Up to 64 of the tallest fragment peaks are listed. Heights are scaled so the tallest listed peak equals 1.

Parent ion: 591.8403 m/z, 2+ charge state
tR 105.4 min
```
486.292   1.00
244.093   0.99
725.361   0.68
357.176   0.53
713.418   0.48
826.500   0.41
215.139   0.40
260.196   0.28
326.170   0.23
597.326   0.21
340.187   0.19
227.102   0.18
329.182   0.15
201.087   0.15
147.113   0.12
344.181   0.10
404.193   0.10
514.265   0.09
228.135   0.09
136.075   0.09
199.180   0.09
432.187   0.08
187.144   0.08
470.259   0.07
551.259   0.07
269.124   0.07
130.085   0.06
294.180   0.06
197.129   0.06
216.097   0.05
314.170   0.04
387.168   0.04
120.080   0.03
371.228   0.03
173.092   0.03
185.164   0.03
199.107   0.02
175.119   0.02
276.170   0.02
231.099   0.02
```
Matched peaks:
147.113: y1 +K
260.196: y2 +L
486.292: y4 +PE
713.418: y6 +VQ
826.500: y7 +I
244.093: b2 +[Carbamyl]-AE
357.176: b3 +L
470.259: b4 +I
130.085: y1-NH3
371.228: y3-H2O
597.326: y5-NH3
216.097: a2
329.182: a3
199.107: internal PE-CO
227.102: internal PE
228.135: internal VQ
340.187: internal PEL
Candidate peptides:
#1 [Carbamyl]-AELIVQPELK, probability 0.85
#2 something else, probability 0.15
PTMs: carbamylation on the N-terminus
Molecular formula: C53H91N13O17
Calculated monoisotopic mass: 1181.6656 Da
Precursor error: +0.4 ppm
Share of listed intensity explained: 65%
Cleavages seen: 6 of 9
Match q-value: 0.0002
Protein match: Desmoplakin (DSP, P15924)
Protein positions: 85-94
Species: Homo sapiens
Measured neutral mass: 1181.666 Da
Order not shown by the fragments: A1-E2, V5-Q6, P7-E8

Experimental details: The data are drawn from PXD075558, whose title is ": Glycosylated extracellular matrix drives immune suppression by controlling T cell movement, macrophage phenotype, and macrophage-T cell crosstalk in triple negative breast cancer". The sample comes from Homo sapiens. ECM-focused proteomics of decellularized human triple-negative breast cancer tissue, including matched adjacent tissue. Proteins were proteolysed with trypsin. Which instrument? Q Exactive.